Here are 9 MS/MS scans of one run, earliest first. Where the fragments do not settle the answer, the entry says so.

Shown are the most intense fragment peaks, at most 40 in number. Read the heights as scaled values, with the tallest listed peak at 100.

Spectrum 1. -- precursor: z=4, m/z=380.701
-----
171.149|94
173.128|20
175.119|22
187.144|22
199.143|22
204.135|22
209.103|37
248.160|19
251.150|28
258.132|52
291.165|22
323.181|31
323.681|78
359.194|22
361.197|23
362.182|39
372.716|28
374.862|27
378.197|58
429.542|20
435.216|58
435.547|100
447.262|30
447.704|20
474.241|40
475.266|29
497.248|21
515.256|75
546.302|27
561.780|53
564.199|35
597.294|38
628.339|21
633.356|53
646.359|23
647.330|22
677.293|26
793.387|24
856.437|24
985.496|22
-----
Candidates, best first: {"VVQAHEDIIHSSGK": "high"}
Calculated monoisotopic mass: 1518.7791 Da | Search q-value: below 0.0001 | Neutral mass: 1518.775 Da | Order not fixed by the main ion series: D7-I8, G13-K14
Ions assigned:
171.149	a2
199.143	b2
204.135	y2
209.103	AH internal
251.150	IH internal
258.132	y5(2+)
291.165	y3
374.862	y10(3+)
378.197	y4
474.241	y13(3+)
497.248	y5-H2O
515.256	y5
561.780	y10(2+)
597.294	y11(2+)
628.339	y6
856.437	y8
985.496	y9

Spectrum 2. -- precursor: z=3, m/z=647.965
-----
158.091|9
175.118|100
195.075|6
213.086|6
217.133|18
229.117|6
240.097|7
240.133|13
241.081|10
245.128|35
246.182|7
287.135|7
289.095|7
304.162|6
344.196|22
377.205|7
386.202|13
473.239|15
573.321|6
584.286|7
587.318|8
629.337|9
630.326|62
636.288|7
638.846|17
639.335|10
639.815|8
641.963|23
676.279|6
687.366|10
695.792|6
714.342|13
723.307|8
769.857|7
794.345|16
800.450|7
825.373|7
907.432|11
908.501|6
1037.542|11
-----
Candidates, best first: {"QEEQMETEHINPVTEK": "fairly high"}
Calculated monoisotopic mass: 1940.8786 Da | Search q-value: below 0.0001 | Protein's organism: Cricetulus griseus | Neutral mass: 1940.873 Da | Order not fixed by the main ion series: E2-Q4, M5-H9, P12-V13, T14-K16
Ions assigned:
240.097	b2-H2O
241.081	b2-NH3
377.205	y3
573.321	y5
639.815	y11-H2O(2+)
641.963	parent-H2O(3+)
676.279	b11-H2O(2+)
687.366	y6
714.342	y12(2+)
769.857	y13-NH3(2+)
800.450	y7
825.373	b14-NH3(2+)
907.432	y15(2+)

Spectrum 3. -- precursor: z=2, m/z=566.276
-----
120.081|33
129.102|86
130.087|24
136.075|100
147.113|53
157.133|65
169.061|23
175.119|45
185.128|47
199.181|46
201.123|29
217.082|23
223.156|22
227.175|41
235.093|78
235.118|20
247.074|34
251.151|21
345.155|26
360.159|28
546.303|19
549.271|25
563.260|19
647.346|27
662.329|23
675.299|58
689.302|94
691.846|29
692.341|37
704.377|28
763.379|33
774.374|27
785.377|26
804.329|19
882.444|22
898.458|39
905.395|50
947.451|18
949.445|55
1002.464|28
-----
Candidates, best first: {"LLTDPAEGC[Carbamidomethyl]R": "fairly high"}
Calculated monoisotopic mass: 1130.5390 Da | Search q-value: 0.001 | Protein's organism: Cricetulus griseus | Neutral mass: 1130.537 Da | Order not fixed by the main ion series: P5-C9
Ions assigned:
175.119	y1
199.181	a2
227.175	b2
345.155	y6(2+)
689.302	y6
804.329	y7

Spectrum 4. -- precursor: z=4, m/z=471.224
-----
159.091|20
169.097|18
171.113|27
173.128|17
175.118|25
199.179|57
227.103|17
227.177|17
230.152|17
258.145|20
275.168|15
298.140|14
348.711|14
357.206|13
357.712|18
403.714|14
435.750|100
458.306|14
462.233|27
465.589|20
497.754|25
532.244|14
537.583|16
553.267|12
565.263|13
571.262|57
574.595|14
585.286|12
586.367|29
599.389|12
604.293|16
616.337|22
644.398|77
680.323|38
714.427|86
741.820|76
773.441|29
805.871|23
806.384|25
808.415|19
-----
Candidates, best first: {"AVTKDEDEWKEFEQK": "high"}
Calculated monoisotopic mass: 1880.8792 Da | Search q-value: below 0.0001 | Protein's organism: Cricetulus griseus | Neutral mass: 1880.867 Da | Order not fixed by the main ion series: E6-E8, E11-E13, Q14-K15
Ions assigned:
159.091	Imm-W
171.113	b2
258.145	b5(2+)
275.168	y2
497.754	y7(2+)
537.583	y12(3+)
553.267	y8-H2O(2+)
571.262	y13(3+)
604.293	y14(3+)
680.323	y5
741.820	y11(2+)
805.871	y12(2+)
808.415	y6

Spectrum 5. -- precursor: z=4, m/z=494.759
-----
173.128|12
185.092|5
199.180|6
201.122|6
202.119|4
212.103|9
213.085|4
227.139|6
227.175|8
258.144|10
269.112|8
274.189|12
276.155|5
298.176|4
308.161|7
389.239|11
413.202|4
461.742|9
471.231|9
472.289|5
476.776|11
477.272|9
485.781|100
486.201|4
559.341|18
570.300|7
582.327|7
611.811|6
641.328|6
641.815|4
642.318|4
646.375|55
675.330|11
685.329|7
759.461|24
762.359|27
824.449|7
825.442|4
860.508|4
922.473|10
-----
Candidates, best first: {"RGEQVALANWQNHPSLR": "fairly high"}
Calculated monoisotopic mass: 1975.0136 Da | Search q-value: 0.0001 | Protein's organism: Cricetulus griseus | Neutral mass: 1975.007 Da | Order not fixed by the main ion series: R1-Q4, A8-H13, P14-R17
Ions assigned:
461.742	b9-NH3(2+)
471.231	b4
472.289	y4
570.300	b5
611.811	y10(2+)
641.328	b6
675.330	b12-H2O(2+)
922.473	b9-NH3

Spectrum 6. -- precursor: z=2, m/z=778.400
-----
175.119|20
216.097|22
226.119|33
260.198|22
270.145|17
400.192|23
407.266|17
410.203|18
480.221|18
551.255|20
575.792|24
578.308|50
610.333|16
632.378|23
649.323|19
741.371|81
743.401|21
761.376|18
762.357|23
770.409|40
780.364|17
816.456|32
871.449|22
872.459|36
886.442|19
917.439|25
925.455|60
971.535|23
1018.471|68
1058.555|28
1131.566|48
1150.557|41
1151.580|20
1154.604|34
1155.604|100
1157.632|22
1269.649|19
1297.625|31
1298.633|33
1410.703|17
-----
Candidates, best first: {"VSTNPSVEDEPLLR": "low"}
Neutral mass: 1554.785 Da
Ions assigned:
175.119	y1
270.145	b3-H2O
871.449	y7
1154.604	y10
Probable co-eluting peptide: NREPLMPSPQFIK [z=2] - y2 260.198, b3 400.192, y3 407.266, b5 610.333, y5 632.378, b6 741.371, y7 816.456, b8 925.455, y10 1157.632

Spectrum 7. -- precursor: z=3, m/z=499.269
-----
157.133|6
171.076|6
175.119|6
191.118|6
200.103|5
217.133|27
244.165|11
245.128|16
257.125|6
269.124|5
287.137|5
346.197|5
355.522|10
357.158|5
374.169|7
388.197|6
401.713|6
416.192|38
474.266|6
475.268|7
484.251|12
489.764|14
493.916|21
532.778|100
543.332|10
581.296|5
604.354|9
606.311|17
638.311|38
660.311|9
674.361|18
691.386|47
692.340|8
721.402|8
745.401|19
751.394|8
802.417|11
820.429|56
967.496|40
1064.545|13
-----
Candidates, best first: {"KFLPGMAIGYSSPK": "fairly high"}
Calculated monoisotopic mass: 1494.7905 Da | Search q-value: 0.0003 | Neutral mass: 1494.785 Da | Order not fixed by the main ion series: K1-G5, Y10-S12, P13-K14
Ions assigned:
244.165	y2
543.332	b5
581.296	y5
638.311	y6
674.361	b6
745.401	b7
751.394	y7
Probable co-eluting peptide: QSAFPFESGRPFK [z=3] - y5 604.354, y6 691.386, y7 820.429, y8 967.496, y9 1064.545

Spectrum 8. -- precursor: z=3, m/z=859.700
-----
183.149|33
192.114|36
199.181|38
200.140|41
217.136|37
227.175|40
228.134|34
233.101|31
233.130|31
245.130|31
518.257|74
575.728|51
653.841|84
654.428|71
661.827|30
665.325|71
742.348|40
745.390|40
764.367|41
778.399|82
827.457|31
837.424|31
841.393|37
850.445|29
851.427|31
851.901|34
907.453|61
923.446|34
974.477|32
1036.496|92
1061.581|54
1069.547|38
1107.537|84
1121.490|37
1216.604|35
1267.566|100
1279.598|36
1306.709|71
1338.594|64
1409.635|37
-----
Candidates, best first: {"DSMGSQMTTQTAAC[Carbamidomethyl]AEELFNQEK": "fairly high"}
Calculated monoisotopic mass: 2576.0829 Da | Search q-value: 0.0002 | Neutral mass: 2576.078 Da | Order not fixed by the main ion series: D1-T11, E17-L18, N20-K23
Ions assigned:
518.257	y4
665.325	y5
907.453	y7
1036.496	y8
1107.537	y9
1267.566	y10
1338.594	y11
1409.635	y12

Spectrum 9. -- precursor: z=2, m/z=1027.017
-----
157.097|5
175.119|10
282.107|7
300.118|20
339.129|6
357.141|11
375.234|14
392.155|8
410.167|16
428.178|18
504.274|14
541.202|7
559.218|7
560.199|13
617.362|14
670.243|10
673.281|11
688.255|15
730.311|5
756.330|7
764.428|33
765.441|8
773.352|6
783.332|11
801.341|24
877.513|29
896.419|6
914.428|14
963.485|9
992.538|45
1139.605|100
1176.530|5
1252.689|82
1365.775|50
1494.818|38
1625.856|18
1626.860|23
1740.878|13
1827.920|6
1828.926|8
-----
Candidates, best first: {"AGPSDMELLFDIFLETVR": "high"}
Calculated monoisotopic mass: 2052.0238 Da | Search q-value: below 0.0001 | Neutral mass: 2052.019 Da | Order not fixed by the main ion series: A1-P3, T16-V17
Ions assigned:
175.119	y1
282.107	PSD-H2O internal
300.118	PSD internal
357.141	GPSD internal
375.234	y3
410.167	b5-H2O
428.178	b5
504.274	y4
541.202	b6-H2O
559.218	b6
560.199	PSDME internal
617.362	y5
670.243	b7-H2O
673.281	PSDMEL internal
688.255	b7
764.428	y6
773.352	a8
783.332	b8-H2O
801.341	b8
877.513	y7
896.419	b9-H2O
914.428	b9
992.538	y8
1139.605	y9
1176.530	b11
1252.689	y10
1365.775	y11
1494.818	y12
1625.856	y13
1626.860	y13+i
1740.878	y14
1827.920	y15
1828.926	y15+i

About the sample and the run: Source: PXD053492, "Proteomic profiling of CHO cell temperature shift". The sample is from Cricetulus griseus. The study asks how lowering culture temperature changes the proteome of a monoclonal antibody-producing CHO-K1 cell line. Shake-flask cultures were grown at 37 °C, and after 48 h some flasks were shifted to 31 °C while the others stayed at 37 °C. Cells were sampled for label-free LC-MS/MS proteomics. Experimental condition: strain: CHO-K1 (monoclonal antibody producing); material: cells; medium: SFM-II; treatment: temperature shift to 31 °C. For digestion, trypsin was used. MS2 spectra: HCD, acquired on Orbitrap Eclipse.